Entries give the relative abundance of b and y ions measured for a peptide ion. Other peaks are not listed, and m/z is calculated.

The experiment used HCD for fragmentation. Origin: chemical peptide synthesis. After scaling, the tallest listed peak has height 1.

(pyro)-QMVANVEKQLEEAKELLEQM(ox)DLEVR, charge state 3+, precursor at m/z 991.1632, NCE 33
175.119,0.32 [y1]
243.080,0.02 [b2]
274.187,0.60 [y2]
342.148,1.00 [b3]
403.230,0.21 [y3]
413.185,0.50 [b4]
506.250,0.03 [b9 2+]
516.314,0.47 [y4]
527.228,0.52 [b5]
562.792,0.06 [b10 2+]
574.784,0.04 [y9 2+]
626.297,0.81 [b6]
627.313,0.28 [b11 2+]
631.341,0.26 [y5]
755.339,0.11 [b7]
759.895,0.18 [y12 2+]
778.376,0.20 [y6]
795.414,0.19 [y13 2+]
855.922,0.60 [b15 2+]
859.935,0.08 [y14 2+]
883.434,0.03 [b8]
906.435,0.50 [y7]
912.464,0.37 [b16 2+]
924.456,0.10 [y15 2+]
969.006,0.05 [b17 2+]
980.998,0.12 [y16 2+]
1011.493,0.24 [b9]
1033.527,0.07 [b18 2+]
1035.478,0.83 [y8]
1045.028,0.11 [y17 2+]
1097.557,0.06 [b19 2+]
1109.075,0.17 [y18 2+]
1124.577,0.19 [b10]
1148.562,0.69 [y9]
1173.597,0.26 [y19 2+]
1223.131,0.09 [y20 2+]
1253.620,0.14 [b11]
1261.646,0.41 [y10]
1280.152,0.10 [y21 2+]
1315.671,0.08 [y22 2+]
1382.662,0.16 [b12]
1390.688,0.35 [y11]
1453.699,0.19 [b13]
1518.783,0.09 [y12]

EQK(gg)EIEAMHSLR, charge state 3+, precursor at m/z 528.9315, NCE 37
175.119,0.29 [y1]
256.651,0.51 [y4 2+]
258.108,0.02 [b2]
288.203,0.10 [y2]
322.171,0.14 [y5 2+]
357.689,0.18 [y6 2+]
375.235,0.70 [y3]
422.211,0.13 [y7 2+]
478.753,0.14 [y8 2+]
500.246,0.05 [b3]
512.294,1.00 [y4]
543.274,0.10 [y9 2+]
643.334,0.48 [y5]
664.343,0.04 [y10 2+]
714.372,0.61 [y6]
843.414,0.55 [y7]
956.498,0.24 [y8]
1085.541,0.12 [y9]

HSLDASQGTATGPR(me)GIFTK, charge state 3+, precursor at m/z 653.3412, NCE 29
147.113,0.35 [y1]
225.098,0.79 [b2]
248.160,0.30 [y2]
338.182,0.07 [b3]
395.229,0.15 [y3]
398.683,0.08 [b8 2+]
416.756,0.03 [y7 2+]
445.266,0.03 [y8 2+]
449.207,0.04 [b9 2+]
453.209,0.23 [b4]
495.790,0.03 [y9 2+]
524.246,0.19 [b5]
531.309,0.03 [y10 2+]
581.833,0.04 [y11 2+]
610.343,0.11 [y12 2+]
611.278,0.09 [b6]
674.373,0.14 [y13 2+]
717.889,0.25 [y14 2+]
739.337,0.04 [b7]
753.407,0.40 [y15 2+]
782.397,0.21 [b16 2+]
796.358,0.10 [b8]
810.921,0.35 [y16 2+]
832.504,0.09 [y7]
855.932,0.33 [b17 2+]
867.463,0.86 [y17 2+]
889.525,0.21 [y8]
906.455,0.36 [b18 2+]
910.979,1.00 [y18 2+]
990.573,0.20 [y9]
1061.610,0.14 [y10]
1162.658,0.04 [y11]
1219.679,0.11 [y12]

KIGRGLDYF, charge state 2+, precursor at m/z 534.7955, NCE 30
166.086,0.65 [y1]
242.186,0.07 [b2]
299.208,0.02 [b3]
313.211,0.04 [b6 2+]
329.150,0.44 [y2]
370.724,0.67 [b7 2+]
452.256,0.69 [b8 2+]
455.309,0.04 [b4]
625.414,0.11 [b6]
740.441,0.69 [b7]
827.405,1.00 [y7]
903.505,0.33 [b8]
940.489,0.85 [y8]

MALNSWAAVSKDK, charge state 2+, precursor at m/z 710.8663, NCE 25
147.113,0.11 [y1]
203.085,0.61 [b2]
262.140,0.18 [y2]
316.169,0.33 [b3]
390.235,0.09 [y3]
430.212,0.16 [b4]
477.267,0.50 [y4]
496.264,0.02 [y9 2+]
517.244,0.12 [b5]
553.285,0.24 [y10 2+]
576.335,0.18 [y5]
609.828,1.00 [y11 2+]
637.814,0.02 [b12 2+]
645.346,0.45 [y12 2+]
647.372,0.35 [y6]
703.323,0.05 [b6]
718.409,0.60 [y7]
774.360,0.03 [b7]
845.397,0.05 [b8]
904.489,0.48 [y8]
944.466,0.06 [b9]
991.521,0.52 [y9]
1105.564,0.65 [y10]
1218.648,0.18 [y11]
1274.620,0.09 [b12]
1289.685,0.06 [y12]

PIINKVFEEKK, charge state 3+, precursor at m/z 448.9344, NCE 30
147.113,0.50 [y1]
211.144,0.59 [b2]
275.208,0.33 [y2]
283.687,0.02 [b5 2+]
324.228,0.19 [b3]
333.221,0.19 [b6 2+]
340.684,0.10 [y5 2+]
390.219,0.09 [y6 2+]
404.250,0.21 [y3]
438.271,0.15 [b4]
454.266,0.18 [y7 2+]
511.287,0.36 [y8 2+]
533.293,0.25 [y4]
535.798,0.02 [b9 2+]
566.366,0.22 [b5]
567.830,0.95 [y9 2+]
599.845,0.04 [b10 2+]
624.372,0.53 [y10 2+]
665.434,0.05 [b6]
680.361,1.00 [y5]
779.430,0.34 [y6]
812.503,0.03 [b7]
907.525,0.14 [y7]
941.545,0.02 [b8]
1021.568,0.18 [y8]

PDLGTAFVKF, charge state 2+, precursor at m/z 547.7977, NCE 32
166.086,0.13 [y1]
213.087,1.00 [b2]
294.181,0.71 [y2]
326.171,0.24 [b3]
383.193,0.09 [b4]
393.250,0.14 [y3]
484.240,0.07 [b5]
540.318,0.10 [y4]
555.277,0.19 [b6]
611.355,0.08 [y5]
702.346,0.32 [b7]
712.403,0.09 [y6]
769.424,0.39 [y7]
801.414,0.13 [b8]
882.508,0.39 [y8]
929.509,0.02 [b9]
997.535,0.45 [y9]

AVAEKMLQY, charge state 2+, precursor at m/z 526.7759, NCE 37
171.113,1.00 [b2]
182.081,0.53 [y1]
242.150,0.30 [b3]
310.140,0.13 [y2]
423.224,0.05 [y3]
499.287,0.07 [b5]
554.264,0.02 [y4]
630.328,0.28 [b6]
682.359,0.17 [y5]
743.412,0.10 [b7]
811.402,0.06 [y6]
882.439,0.21 [y7]